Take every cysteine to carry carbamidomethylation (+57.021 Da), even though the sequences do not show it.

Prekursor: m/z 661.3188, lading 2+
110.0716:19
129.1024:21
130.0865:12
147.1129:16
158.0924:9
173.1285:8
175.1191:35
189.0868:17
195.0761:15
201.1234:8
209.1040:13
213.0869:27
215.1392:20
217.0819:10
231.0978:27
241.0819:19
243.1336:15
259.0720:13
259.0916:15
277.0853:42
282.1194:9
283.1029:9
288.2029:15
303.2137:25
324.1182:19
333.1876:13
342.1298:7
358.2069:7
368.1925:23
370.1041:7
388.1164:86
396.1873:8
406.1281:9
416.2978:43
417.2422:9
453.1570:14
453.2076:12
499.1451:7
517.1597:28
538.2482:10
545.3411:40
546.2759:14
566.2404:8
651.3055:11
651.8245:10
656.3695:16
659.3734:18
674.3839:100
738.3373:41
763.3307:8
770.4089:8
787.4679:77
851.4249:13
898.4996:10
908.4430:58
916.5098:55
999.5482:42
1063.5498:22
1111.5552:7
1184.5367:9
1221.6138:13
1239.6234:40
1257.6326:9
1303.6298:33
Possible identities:
- EEM(ox)ELEEIRK (confidence 0.50)
- EEM(ox)ELEELRK (confidence 0.50)
Ion assignments (first sequence): 147.11: y(1)+; 303.21: y(2)+; 416.30: y(3)+; 545.34: y(4)+; 674.38: y(5)+; 787.47: y(6)+; 916.51: y(7)+; 1063.55: y(8)+; 259.09: b(2)+; 406.13: b(3)+; 129.10: y(1)-H2O+; 130.09: y(1)-NH3+; 656.37: y(5)-H2O+; 898.50: y(7)-H2O+; 999.55: y(8)-CH4SO+; 241.08: b(2)-H2O+; 342.13: b(3)-CH4SO+; 388.12: b(3)-H2O+; 517.16: b(4)-H2O+; 231.10: a(2)+; 215.14: int(EL-CO); 243.13: int(EL); 277.09: int(EM(ox))

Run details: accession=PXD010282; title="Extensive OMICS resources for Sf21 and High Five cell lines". The study's record names Spodoptera frugiperda and Trichoplusia ni. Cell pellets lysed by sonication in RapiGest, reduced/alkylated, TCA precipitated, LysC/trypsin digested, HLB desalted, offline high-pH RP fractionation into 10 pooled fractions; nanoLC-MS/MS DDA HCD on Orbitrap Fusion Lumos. Conditions of this sample: strain: Sf21; material: cells; extract: tryptic peptides, high pH reversed-phase prefractionated; method: MaxQuant Andromeda peak list, HCD FTMS. Digestion: trypsin. Fragments with a clear isotope pattern were recalculated as singly charged ions.